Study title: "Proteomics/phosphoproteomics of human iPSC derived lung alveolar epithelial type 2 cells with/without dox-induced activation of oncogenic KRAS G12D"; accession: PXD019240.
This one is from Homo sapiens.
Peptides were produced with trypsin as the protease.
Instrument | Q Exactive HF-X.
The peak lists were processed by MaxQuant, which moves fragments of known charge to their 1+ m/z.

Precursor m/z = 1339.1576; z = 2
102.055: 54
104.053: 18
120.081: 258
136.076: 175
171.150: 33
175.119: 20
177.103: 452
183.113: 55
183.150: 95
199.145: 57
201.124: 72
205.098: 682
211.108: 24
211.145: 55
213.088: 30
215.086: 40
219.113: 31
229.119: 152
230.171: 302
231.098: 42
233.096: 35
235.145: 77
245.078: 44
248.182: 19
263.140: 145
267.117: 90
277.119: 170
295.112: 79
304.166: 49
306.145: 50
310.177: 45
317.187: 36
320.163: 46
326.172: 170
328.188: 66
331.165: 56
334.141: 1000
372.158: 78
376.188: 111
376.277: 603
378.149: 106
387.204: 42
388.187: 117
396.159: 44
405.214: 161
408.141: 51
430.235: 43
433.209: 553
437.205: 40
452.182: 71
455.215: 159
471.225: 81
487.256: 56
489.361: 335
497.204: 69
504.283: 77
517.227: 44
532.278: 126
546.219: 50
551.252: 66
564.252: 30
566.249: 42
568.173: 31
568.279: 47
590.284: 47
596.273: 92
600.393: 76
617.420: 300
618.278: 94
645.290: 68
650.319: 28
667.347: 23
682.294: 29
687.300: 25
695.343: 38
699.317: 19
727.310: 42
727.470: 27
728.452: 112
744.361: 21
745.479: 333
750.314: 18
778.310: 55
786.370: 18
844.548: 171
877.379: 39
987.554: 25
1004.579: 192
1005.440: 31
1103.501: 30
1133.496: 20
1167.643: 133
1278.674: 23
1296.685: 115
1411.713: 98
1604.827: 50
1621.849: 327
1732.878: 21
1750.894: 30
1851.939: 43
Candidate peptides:
1. GFEVVYMTEPIDEYC[Carbamidomethyl]VQQLK[TMT6plex] - 0.99
Calculated mass: 2676.3018 Da | Mass error: -0.4 ppm | Bonds covered: 17 of 19 | Order not shown by the fragments: G1-F2, P10-I11
Fragment assignments: [(102.06, "imm E"), (104.05, "imm M"), (120.08, "imm F"), (136.08, "imm Y"), (171.15, "int. VV-28"), (177.10, "a2"), (183.15, "int. PI-28"), (199.15, "int. VV"), (201.12, "int. EV-28"), (205.10, "b2"), (211.11, "int. EV-18"), (211.15, "int. PI"), (213.09, "int. TE-18"), (215.09, "int. MT-18"), (229.12, "int. EV"), (230.17, "whole tag"), (231.10, "int. TE"), (233.10, "int. MT"), (235.15, "int. VY-28"), (245.08, "int. DE"), (263.14, "int. VY"), (267.12, "int. YM-28"), (277.12, "int. FE"), (295.11, "int. YM"), (306.15, "a3"), (310.18, "int. EVV-18"), (326.17, "int. PID"), (328.19, "int. EVV"), (334.14, "b3"), (376.19, "int. FEV"), (376.28, "y1"), (378.15, "int. YMT-18"), (396.16, "int. YMT"), (405.21, "a4"), (408.14, "int. DEY"), (433.21, "b4"), (455.22, "int. EPID"), (489.36, "y2"), (504.28, "a5"), (532.28, "b5"), (568.17, "int. DEYC[Carbamidomethyl]"), (600.39, "y3-17"), (617.42, "y3"), (618.28, "int. PIDEY"), (667.35, "a6"), (695.34, "b6"), (727.47, "y4-18"), (728.45, "y4-17"), (745.48, "y4"), (778.31, "int. PIDEYC[Carbamidomethyl]"), (844.55, "y5"), (987.55, "y6-17"), (1004.58, "y6"), (1167.64, "y7"), (1278.67, "y8-18"), (1296.69, "y8"), (1411.71, "y9"), (1604.83, "y11-17"), (1621.85, "y11"), (1732.88, "y12-18"), (1750.89, "y12"), (1851.94, "y13")]